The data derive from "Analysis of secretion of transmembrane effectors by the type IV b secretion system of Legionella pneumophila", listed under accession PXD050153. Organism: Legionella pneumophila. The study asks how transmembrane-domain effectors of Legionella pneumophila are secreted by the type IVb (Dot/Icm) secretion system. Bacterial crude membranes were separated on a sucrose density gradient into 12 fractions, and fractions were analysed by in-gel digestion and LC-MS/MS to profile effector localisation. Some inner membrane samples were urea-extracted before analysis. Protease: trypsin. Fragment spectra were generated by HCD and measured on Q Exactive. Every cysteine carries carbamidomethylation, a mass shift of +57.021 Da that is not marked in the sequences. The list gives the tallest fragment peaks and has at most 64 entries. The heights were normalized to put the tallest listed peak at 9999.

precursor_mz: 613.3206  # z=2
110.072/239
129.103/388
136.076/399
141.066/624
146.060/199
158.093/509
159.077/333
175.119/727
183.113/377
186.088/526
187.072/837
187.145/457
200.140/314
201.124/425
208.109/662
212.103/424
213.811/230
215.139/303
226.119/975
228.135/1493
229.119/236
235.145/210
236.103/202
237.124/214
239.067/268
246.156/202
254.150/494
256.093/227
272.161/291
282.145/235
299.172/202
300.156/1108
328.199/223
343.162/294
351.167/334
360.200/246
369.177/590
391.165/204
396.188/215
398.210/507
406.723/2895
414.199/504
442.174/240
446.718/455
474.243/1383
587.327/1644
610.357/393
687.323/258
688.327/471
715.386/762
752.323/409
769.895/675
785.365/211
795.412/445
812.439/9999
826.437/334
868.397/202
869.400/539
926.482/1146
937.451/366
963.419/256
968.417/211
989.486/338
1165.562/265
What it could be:
1. ADINPQINNAR	0.50
2. ADLNPQINNAR	0.50
Mass alone cannot separate the I and L versions.
Precursor neutral mass: 1224.627 Da
Ions assigned under the best match: 812.439 = y(7)+ | 406.723 = y(7)++ | 587.327 = y(5)+ | 228.135 = internal-IN | 474.243 = y(4)+ | 926.482 = y(8)+ | 300.156 = b(3)+ | 226.119 = internal-PQ | 187.072 = b(2)+ | 715.386 = y(6)+ | 175.119 = y(1)+ | 186.088 = internal-NA | 158.093 = y(1)-NH3+ | 398.210 = y(7)-NH3++ | 414.199 = b(4)+ | 795.412 = y(7)-NH3+ | 201.124 = internal-DI-CO | 212.103 = internal-NP | 159.077 = a(2)+ | 200.140 = internal-IN-CO | 343.162 = internal-DIN | 272.161 = a(3)+ | 360.200 = y(3)+ | 229.119 = internal-DI | 282.145 = b(3)-H2O+ | 396.188 = b(4)-H2O+ | 246.156 = y(2)+